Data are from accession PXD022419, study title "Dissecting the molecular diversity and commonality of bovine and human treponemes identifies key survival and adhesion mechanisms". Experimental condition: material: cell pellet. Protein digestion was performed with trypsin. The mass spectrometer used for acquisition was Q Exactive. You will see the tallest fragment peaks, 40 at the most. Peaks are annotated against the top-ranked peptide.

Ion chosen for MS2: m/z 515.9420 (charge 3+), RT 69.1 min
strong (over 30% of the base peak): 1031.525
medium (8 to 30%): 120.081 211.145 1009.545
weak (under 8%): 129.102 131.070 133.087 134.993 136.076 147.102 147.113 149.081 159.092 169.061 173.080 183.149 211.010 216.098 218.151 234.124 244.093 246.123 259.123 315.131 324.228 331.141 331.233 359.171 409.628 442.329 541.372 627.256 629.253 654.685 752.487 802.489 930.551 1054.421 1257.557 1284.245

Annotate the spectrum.
* 147.113 = y1+ +K
* 218.151 = y2+ +A
* 331.233 = y3+ +L
* 541.372 = y5+ +PL
* 802.489 = y7+ +NF
* 244.093 = b2+ +NE
* 315.131 = b3+ +A
* 129.102 = y1-H2O+
* 627.256 = b6-H2O+
* 216.098 = a2+
* 324.228 = internal-PLL
* 331.141 = internal-SWG
* 359.171 = internal-NFP
* 120.081 = imm(F)
* 159.092 = imm(W)

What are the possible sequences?
NEASWGVNFPLLAK, 0.99

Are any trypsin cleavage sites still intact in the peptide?
Count: 0.